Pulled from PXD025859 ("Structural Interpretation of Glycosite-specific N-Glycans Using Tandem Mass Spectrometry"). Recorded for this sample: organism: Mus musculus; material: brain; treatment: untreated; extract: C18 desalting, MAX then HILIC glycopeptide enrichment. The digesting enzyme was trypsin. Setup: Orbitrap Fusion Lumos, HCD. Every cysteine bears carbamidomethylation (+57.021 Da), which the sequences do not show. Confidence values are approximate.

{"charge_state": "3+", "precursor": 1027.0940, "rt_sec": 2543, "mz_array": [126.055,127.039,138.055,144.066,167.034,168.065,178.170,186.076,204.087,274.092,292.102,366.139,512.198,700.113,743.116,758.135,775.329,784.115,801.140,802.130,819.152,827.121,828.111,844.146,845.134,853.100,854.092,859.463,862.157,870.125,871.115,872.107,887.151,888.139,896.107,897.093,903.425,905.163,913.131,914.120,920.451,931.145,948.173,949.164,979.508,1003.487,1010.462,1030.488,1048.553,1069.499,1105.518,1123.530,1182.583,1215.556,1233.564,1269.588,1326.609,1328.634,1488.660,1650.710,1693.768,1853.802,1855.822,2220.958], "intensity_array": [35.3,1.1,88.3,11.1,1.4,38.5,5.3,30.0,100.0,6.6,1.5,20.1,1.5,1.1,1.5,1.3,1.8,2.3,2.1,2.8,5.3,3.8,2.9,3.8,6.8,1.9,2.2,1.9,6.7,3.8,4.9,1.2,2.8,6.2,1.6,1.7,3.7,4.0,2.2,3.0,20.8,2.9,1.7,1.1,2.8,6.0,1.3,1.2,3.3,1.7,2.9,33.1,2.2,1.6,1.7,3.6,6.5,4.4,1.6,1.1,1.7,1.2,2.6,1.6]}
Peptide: none found
Neutral mass: 3078.260 Da